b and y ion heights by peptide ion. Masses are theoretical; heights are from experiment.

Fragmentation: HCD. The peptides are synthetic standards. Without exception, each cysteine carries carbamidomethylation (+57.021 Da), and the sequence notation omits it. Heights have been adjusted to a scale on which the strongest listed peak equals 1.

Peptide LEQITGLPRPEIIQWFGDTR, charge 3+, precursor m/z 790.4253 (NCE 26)
• mz=175.1190, rel_int=0.02, annotation=y1
• mz=243.1339, rel_int=0.14, annotation=b2
• mz=276.1666, rel_int=0.17, annotation=y2
• mz=371.1925, rel_int=0.31, annotation=b3
• mz=448.2150, rel_int=0.03, annotation=y4
• mz=484.2766, rel_int=0.06, annotation=b4
• mz=585.3243, rel_int=0.03, annotation=b5
• mz=595.2834, rel_int=0.05, annotation=y5
• mz=642.3457, rel_int=0.02, annotation=b6
• mz=755.4298, rel_int=0.03, annotation=b7
• mz=759.3966, rel_int=0.02, annotation=y12 2+
• mz=781.3628, rel_int=0.11, annotation=y6
• mz=807.9230, rel_int=0.42, annotation=y13 2+
• mz=864.4650, rel_int=0.10, annotation=y14 2+
• mz=892.9758, rel_int=0.56, annotation=y15 2+
• mz=909.4213, rel_int=0.05, annotation=y7
• mz=943.4996, rel_int=1.00, annotation=y16 2+
• mz=1000.0416, rel_int=0.48, annotation=y17 2+
• mz=1064.0709, rel_int=0.33, annotation=y18 2+
• mz=1128.5922, rel_int=0.04, annotation=y19 2+

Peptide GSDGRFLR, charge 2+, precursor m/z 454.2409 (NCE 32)
• mz=145.0608, rel_int=0.10, annotation=b2
• mz=175.1190, rel_int=0.50, annotation=y1
• mz=260.0877, rel_int=0.02, annotation=b3
• mz=288.2030, rel_int=0.06, annotation=y2
• mz=296.1899, rel_int=0.02, annotation=y4 2+
• mz=324.7007, rel_int=1.00, annotation=y5 2+
• mz=382.2141, rel_int=0.05, annotation=y6 2+
• mz=425.7301, rel_int=0.02, annotation=y7 2+
• mz=435.2714, rel_int=0.18, annotation=y3
• mz=473.2103, rel_int=0.06, annotation=b5
• mz=620.2787, rel_int=0.07, annotation=b6
• mz=733.3628, rel_int=0.10, annotation=b7

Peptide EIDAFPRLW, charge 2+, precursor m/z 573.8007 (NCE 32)
• mz=205.0972, rel_int=0.07, annotation=y1
• mz=243.1339, rel_int=0.05, annotation=b2
• mz=318.1812, rel_int=0.03, annotation=y2
• mz=358.1609, rel_int=0.07, annotation=b3
• mz=474.2823, rel_int=0.06, annotation=y3
• mz=571.3351, rel_int=1.00, annotation=y4
• mz=718.4035, rel_int=0.40, annotation=y5
• mz=789.4406, rel_int=0.37, annotation=y6
• mz=904.4676, rel_int=0.71, annotation=y7

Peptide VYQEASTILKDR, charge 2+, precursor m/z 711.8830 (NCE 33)
• mz=175.1190, rel_int=0.44, annotation=y1
• mz=263.1390, rel_int=0.35, annotation=b2
• mz=290.1459, rel_int=0.16, annotation=y2
• mz=391.1976, rel_int=0.26, annotation=b3
• mz=416.7480, rel_int=0.03, annotation=y7 2+
• mz=418.2408, rel_int=0.23, annotation=y3
• mz=452.2665, rel_int=0.04, annotation=y8 2+
• mz=516.7878, rel_int=0.04, annotation=y9 2+
• mz=520.2402, rel_int=0.10, annotation=b4
• mz=531.3250, rel_int=0.37, annotation=y4
• mz=580.8171, rel_int=0.21, annotation=y10 2+
• mz=591.2773, rel_int=0.05, annotation=b5
• mz=644.4090, rel_int=0.23, annotation=y5
• mz=662.3488, rel_int=0.29, annotation=y11 2+
• mz=745.4567, rel_int=0.30, annotation=y6
• mz=832.4887, rel_int=0.80, annotation=y7
• mz=903.5258, rel_int=0.95, annotation=y8
• mz=1032.5684, rel_int=1.00, annotation=y9
• mz=1160.6270, rel_int=0.54, annotation=y10
• mz=1323.6903, rel_int=0.05, annotation=y11

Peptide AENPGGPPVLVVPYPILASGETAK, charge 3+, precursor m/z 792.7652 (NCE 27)
• mz=147.1128, rel_int=0.06, annotation=y1
• mz=201.0870, rel_int=0.21, annotation=b2
• mz=315.1299, rel_int=0.27, annotation=b3
• mz=469.2041, rel_int=0.06, annotation=b5
• mz=493.7795, rel_int=0.60, annotation=y10 2+
• mz=526.2256, rel_int=0.13, annotation=b6
• mz=575.3112, rel_int=0.08, annotation=y11 2+
• mz=592.2937, rel_int=0.05, annotation=y6
• mz=623.8375, rel_int=0.37, annotation=y12 2+
• mz=663.3308, rel_int=0.15, annotation=y7
• mz=673.3718, rel_int=0.08, annotation=y13 2+
• mz=776.4149, rel_int=0.28, annotation=y8
• mz=819.3995, rel_int=0.26, annotation=b9
• mz=889.4989, rel_int=0.06, annotation=y9
• mz=926.0350, rel_int=0.10, annotation=y18 2+
• mz=932.4836, rel_int=0.58, annotation=b10
• mz=986.5517, rel_int=0.60, annotation=y10
• mz=1031.5520, rel_int=0.51, annotation=b11
• mz=1130.6205, rel_int=0.53, annotation=b12
• mz=1149.6150, rel_int=0.06, annotation=y11
• mz=1246.6677, rel_int=1.00, annotation=y12
• mz=1345.7362, rel_int=0.06, annotation=y13
• mz=1390.7366, rel_int=0.12, annotation=b14

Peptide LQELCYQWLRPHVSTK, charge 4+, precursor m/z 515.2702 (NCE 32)
• mz=147.1128, rel_int=0.22, annotation=y1
• mz=242.1499, rel_int=0.44, annotation=b2
• mz=248.1605, rel_int=0.15, annotation=y2
• mz=313.1908, rel_int=0.02, annotation=y8 3+
• mz=335.1925, rel_int=0.31, annotation=y3
• mz=371.1925, rel_int=0.26, annotation=b3
• mz=412.7405, rel_int=0.12, annotation=y7 2+
• mz=434.2609, rel_int=0.11, annotation=y4
• mz=469.2825, rel_int=0.25, annotation=y8 2+
• mz=472.2578, rel_int=0.06, annotation=y11 3+
• mz=484.2766, rel_int=0.13, annotation=b4
• mz=525.6014, rel_int=0.18, annotation=y12 3+
• mz=562.3222, rel_int=1.00, annotation=y9 2+
• mz=575.2961, rel_int=0.03, annotation=b13 3+
• mz=626.3515, rel_int=0.59, annotation=y10 2+
• mz=637.9893, rel_int=0.03, annotation=b15 3+
• mz=644.3073, rel_int=0.15, annotation=b5
• mz=668.3726, rel_int=0.24, annotation=y6
• mz=707.8831, rel_int=0.97, annotation=y11 2+
• mz=787.8984, rel_int=0.78, annotation=y12 2+
• mz=824.4737, rel_int=0.06, annotation=y7
• mz=844.4405, rel_int=0.19, annotation=y13 2+
• mz=908.9618, rel_int=0.03, annotation=y14 2+
• mz=937.5578, rel_int=0.06, annotation=y8
• mz=1123.6371, rel_int=0.04, annotation=y9

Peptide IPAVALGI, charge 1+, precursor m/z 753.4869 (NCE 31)
• mz=189.1234, rel_int=0.03, annotation=y2
• mz=211.1441, rel_int=0.12, annotation=b2
• mz=282.1812, rel_int=0.33, annotation=b3
• mz=302.2074, rel_int=0.05, annotation=y3
• mz=373.2445, rel_int=0.02, annotation=y4
• mz=381.2496, rel_int=0.31, annotation=b4
• mz=452.2867, rel_int=1.00, annotation=b5
• mz=472.3130, rel_int=0.04, annotation=y5
• mz=565.3708, rel_int=0.20, annotation=b6
• mz=622.3923, rel_int=0.11, annotation=b7
• mz=640.4028, rel_int=0.12, annotation=y7

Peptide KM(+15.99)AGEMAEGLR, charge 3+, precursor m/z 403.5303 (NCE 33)
• mz=175.1190, rel_int=0.51, annotation=y1
• mz=267.1230, rel_int=0.01, annotation=b5 2+
• mz=276.1376, rel_int=0.05, annotation=b2
• mz=288.2030, rel_int=0.09, annotation=y2
• mz=345.2245, rel_int=0.99, annotation=y3
• mz=347.1747, rel_int=0.04, annotation=b3
• mz=403.1973, rel_int=0.05, annotation=y7 2+
• mz=404.1962, rel_int=0.06, annotation=b4
• mz=474.2671, rel_int=1.00, annotation=y4
• mz=533.2388, rel_int=0.65, annotation=b5
• mz=545.3042, rel_int=0.83, annotation=y5
• mz=664.2793, rel_int=0.26, annotation=b6
• mz=676.3447, rel_int=0.08, annotation=y6
• mz=735.3164, rel_int=0.05, annotation=b7

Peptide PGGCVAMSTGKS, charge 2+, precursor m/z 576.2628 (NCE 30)
• mz=106.0499, rel_int=0.08, annotation=y1
• mz=155.0815, rel_int=0.50, annotation=b2
• mz=212.1030, rel_int=0.33, annotation=b3
• mz=234.1448, rel_int=0.35, annotation=y2
• mz=291.1663, rel_int=0.40, annotation=y3
• mz=372.1336, rel_int=0.67, annotation=b4
• mz=392.2140, rel_int=0.31, annotation=y4
• mz=471.2020, rel_int=0.54, annotation=b5
• mz=479.2460, rel_int=0.62, annotation=y5
• mz=523.7415, rel_int=0.04, annotation=b11 2+
• mz=542.2391, rel_int=0.85, annotation=b6
• mz=610.2865, rel_int=0.44, annotation=y6
• mz=673.2796, rel_int=0.52, annotation=b7
• mz=681.3236, rel_int=0.81, annotation=y7
• mz=760.3116, rel_int=0.15, annotation=b8
• mz=780.3920, rel_int=0.38, annotation=y8
• mz=861.3593, rel_int=0.12, annotation=b9
• mz=918.3808, rel_int=0.12, annotation=b10
• mz=940.4227, rel_int=0.15, annotation=y9
• mz=997.4442, rel_int=0.42, annotation=y10
• mz=1054.4656, rel_int=1.00, annotation=y11

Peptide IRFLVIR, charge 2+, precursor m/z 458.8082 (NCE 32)
• mz=175.1190, rel_int=0.88, annotation=y1
• mz=270.1924, rel_int=0.16, annotation=b2
• mz=288.2030, rel_int=0.08, annotation=y2
• mz=315.2103, rel_int=0.01, annotation=b5 2+
• mz=387.2714, rel_int=0.12, annotation=y3
• mz=402.2661, rel_int=0.15, annotation=y6 2+
• mz=417.2609, rel_int=0.04, annotation=b3
• mz=500.3555, rel_int=0.20, annotation=y4
• mz=530.3449, rel_int=0.23, annotation=b4
• mz=629.4133, rel_int=0.81, annotation=b5
• mz=647.4239, rel_int=1.00, annotation=y5
• mz=742.4974, rel_int=0.39, annotation=b6

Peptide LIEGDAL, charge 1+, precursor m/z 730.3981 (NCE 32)
• mz=132.1019, rel_int=0.08, annotation=y1
• mz=203.1390, rel_int=0.25, annotation=y2
• mz=227.1754, rel_int=1.00, annotation=b2
• mz=356.2180, rel_int=0.19, annotation=b3
• mz=504.2300, rel_int=0.25, annotation=y5
• mz=528.2664, rel_int=0.27, annotation=b5
• mz=599.3035, rel_int=0.16, annotation=b6
• mz=617.3141, rel_int=0.09, annotation=y6